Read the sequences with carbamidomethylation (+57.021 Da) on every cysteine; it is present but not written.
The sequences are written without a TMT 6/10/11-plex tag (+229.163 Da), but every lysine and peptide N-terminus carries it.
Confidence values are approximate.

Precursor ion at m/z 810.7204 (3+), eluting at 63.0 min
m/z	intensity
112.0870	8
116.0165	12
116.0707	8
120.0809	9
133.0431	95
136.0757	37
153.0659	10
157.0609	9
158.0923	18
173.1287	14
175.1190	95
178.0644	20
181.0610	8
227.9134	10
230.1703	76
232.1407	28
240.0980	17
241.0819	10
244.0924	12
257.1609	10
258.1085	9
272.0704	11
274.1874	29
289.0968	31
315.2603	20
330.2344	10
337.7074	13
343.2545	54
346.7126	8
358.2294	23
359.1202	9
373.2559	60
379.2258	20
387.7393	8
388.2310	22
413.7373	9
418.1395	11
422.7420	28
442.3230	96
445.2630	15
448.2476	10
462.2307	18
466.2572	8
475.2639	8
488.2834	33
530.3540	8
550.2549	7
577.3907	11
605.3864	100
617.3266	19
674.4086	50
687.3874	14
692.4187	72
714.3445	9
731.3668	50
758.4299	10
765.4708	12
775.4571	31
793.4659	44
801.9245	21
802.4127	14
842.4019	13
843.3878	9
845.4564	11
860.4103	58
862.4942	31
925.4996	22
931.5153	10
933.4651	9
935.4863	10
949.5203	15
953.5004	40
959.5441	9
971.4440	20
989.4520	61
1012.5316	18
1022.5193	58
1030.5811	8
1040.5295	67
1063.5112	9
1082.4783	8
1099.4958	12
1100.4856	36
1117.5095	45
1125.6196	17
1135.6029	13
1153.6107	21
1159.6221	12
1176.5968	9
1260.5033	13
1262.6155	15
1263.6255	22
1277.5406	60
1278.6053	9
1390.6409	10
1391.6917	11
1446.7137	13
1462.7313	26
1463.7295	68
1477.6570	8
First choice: LVYSTCSLCQEENEDVVR
Assignment confidence: very strong, 99%
Modifications: only the fixed ones; Chemical formula: C98[13C]4H165N26[15N]O37S2; Monoisotopic mass: 2429.1406 Da; Mass error: -0.5 ppm; Cleavages seen: 17 of 17; Measured neutral mass: 2429.139 Da; Order not shown by the fragments: none
Peak identities: imm. R-NH3 at 112.0870, imm. C(cam) at 133.0431, imm. Y at 136.0757, y1-NH3 at 158.0923, y1 at 175.1190, cleaved tag at 230.1703, internal-QE-H2O at 240.0980, internal-EN at 244.0924, y2-NH3 at 257.1609, internal-QE at 258.1085, y2 at 274.1874, internal-CQ at 289.0968, a1 at 315.2603, b1 at 343.2545, internal-NED at 359.1202, y3 at 373.2559, internal-CQE at 418.1395, b2 at 442.3230, y4 at 488.2834, y9-H2O²⁺ at 550.2549, a3 at 577.3907, b3 at 605.3864, y5 at 617.3266, b4-H2O at 674.4086, b4 at 692.4187, y6-NH3 at 714.3445, y6 at 731.3668, a5 at 765.4708, b5-H2O at 775.4571, b5 at 793.4659, y7-H2O at 842.4019, y7-NH3 at 843.3878, y7 at 860.4103, a6 at 925.4996, b6-H2O at 935.4863, b6 at 953.5004, y8-H2O at 971.4440, y8 at 989.4520, a7 at 1012.5316, b7-H2O at 1022.5193, b7 at 1040.5295, y9-H2O at 1099.4958, y9-NH3 at 1100.4856, y9 at 1117.5095, a8 at 1125.6196, b8-H2O at 1135.6029, b8 at 1153.6107, y10 at 1277.5406, y12 at 1477.6570

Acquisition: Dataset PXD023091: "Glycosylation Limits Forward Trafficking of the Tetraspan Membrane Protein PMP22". Sample from Homo sapiens. Sample details: strain: HEK293; material: cell lysate; treatment: anti-myc co-immunoprecipitation (PMP22 bait); extract: anti-myc immunoprecipitate; method: TMT 6-plex, MudPIT LC-MS/MS. The protein sample was treated with trypsin for digestion. The peptide ions were fragmented by HCD.